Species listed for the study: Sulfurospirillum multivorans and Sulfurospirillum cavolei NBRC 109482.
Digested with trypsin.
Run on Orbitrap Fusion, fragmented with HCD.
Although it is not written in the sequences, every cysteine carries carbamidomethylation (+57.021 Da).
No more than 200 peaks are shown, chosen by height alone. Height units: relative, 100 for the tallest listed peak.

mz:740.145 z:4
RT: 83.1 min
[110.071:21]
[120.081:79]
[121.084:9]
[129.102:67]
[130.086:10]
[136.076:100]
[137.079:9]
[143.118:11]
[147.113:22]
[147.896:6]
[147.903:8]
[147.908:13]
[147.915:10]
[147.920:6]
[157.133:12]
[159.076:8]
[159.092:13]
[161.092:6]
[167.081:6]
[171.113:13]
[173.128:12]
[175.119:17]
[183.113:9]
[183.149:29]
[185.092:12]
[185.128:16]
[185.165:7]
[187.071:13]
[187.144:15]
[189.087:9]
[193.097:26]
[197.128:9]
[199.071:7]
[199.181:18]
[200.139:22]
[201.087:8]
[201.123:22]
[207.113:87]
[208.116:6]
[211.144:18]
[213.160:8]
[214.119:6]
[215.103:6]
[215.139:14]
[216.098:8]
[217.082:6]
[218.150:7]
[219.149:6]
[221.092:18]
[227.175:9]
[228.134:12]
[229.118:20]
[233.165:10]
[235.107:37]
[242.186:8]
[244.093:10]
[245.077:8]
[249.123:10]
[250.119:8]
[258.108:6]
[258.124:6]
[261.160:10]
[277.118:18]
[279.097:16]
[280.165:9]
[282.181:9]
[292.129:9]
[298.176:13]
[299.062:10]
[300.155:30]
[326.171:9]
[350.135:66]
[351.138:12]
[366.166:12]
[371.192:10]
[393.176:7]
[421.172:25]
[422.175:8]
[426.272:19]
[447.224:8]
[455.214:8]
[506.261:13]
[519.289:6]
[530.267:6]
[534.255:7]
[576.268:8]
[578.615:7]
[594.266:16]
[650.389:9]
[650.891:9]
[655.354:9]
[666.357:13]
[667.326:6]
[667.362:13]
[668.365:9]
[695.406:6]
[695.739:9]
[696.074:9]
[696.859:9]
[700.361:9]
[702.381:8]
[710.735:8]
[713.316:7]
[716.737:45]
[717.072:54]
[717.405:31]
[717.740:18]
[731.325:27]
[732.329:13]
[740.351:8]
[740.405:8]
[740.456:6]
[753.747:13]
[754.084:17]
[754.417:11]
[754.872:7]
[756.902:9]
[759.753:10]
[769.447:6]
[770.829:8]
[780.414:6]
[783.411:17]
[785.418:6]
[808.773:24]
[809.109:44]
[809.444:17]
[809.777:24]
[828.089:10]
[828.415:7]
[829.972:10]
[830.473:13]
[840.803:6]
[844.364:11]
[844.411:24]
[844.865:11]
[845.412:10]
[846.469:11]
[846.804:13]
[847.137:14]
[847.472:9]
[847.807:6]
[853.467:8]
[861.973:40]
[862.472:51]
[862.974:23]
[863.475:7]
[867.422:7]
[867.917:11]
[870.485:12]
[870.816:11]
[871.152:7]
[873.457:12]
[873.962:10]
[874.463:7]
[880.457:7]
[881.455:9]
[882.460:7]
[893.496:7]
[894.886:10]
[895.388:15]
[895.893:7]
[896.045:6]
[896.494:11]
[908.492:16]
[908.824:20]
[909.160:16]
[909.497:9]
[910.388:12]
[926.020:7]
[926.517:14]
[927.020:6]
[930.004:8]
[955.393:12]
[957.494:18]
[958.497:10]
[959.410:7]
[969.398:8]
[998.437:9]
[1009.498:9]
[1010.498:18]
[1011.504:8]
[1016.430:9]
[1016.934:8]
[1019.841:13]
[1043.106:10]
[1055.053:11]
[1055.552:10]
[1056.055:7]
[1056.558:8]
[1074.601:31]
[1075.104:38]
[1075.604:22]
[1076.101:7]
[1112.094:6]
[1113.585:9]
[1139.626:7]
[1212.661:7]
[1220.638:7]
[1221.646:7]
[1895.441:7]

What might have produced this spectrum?
#1 AYDALFEPSLKPLINATGVILHTNM[+15.9949]GR	confident, 99%

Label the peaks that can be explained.
110.071 imm. H; 120.081 imm. F; 121.084 imm. F 13C; 136.076 imm. Y; 137.079 imm. Y 13C; 157.133 int(AL-CO); 159.076 int(TG); 167.081 int(PS-H2O); 173.128 int(SL-CO); 175.119 y1; 183.113 int(SL-H2O); 183.149 int(PL-CO); 185.092 int(PS); 185.128 int(AL); 185.165 int(VI-CO); 187.071 int(DA); 199.181 int(LI-CO); 200.139 int(IN-CO); 201.123 int(SL); 207.113 a2; 208.116 a2 13C; 211.144 int(PL); 213.160 int(VI); 216.098 int(TN); 227.175 int(LI); 228.134 int(IN); 233.165 int(LF-CO); 235.107 b2; 242.186 int(LK); 249.123 int(FE-CO); 261.160 int(LF); 277.118 int(FE); 279.097 int(YD); 280.165 int(PSL-H2O); 298.176 int(PSL); 300.155 int(DAL); 350.135 b3; 351.138 b3 13C; 366.166 y6 2+; 393.176 a4; 421.172 b4; 422.175 b4 13C; 426.272 int(PSLK); 447.224 int(DALF); 506.261 a5; 530.267 y5-CH4SO; 534.255 b5; 594.266 y5; 667.326 y6-CH4SO; 668.365 y13-CH4SO 2+; 700.361 y13 2+; 713.316 y6-H2O; 716.737 y20 3+; 717.072 y20 3+ 13C; 717.405 y20 3+ 13C2; 717.740 y20 3+ 13C3; 731.325 y6; 732.329 y6 13C; 756.902 y14 2+; 759.753 y21 3+; 780.414 y7-CH4SO; 808.773 y22 3+; 809.109 y22 3+ 13C; 809.444 y22 3+ 13C2; 809.777 y22 3+ 13C3; 829.972 y16-CH4SO 2+; 830.473 y16-CH4SO 2+ 13C; 844.411 y7; 845.412 y7 13C; 846.469 y23 3+; 846.804 y23 3+ 13C; 847.137 y23 3+ 13C2; 847.472 y23 3+ 13C3; 861.973 y16 2+; 862.472 y16 2+ 13C; 862.974 y16 2+ 13C2; 863.475 y16 2+ 13C3; 893.496 y8-CH4SO; 908.492 y25 3+; 908.824 y25 3+ 13C; 909.160 y25 3+ 13C2; 909.497 y25 3+ 13C3; 926.020 y17 2+; 926.517 y17 2+ 13C; 927.020 y17 2+ 13C2; 957.494 y8; 958.497 y8 13C; 1074.601 y20 2+; 1075.104 y20 2+ 13C; 1075.604 y20 2+ 13C2; 1076.101 y20 2+ 13C3; 1113.585 y10; 1212.661 y22 2+

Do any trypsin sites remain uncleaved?
Count: 0.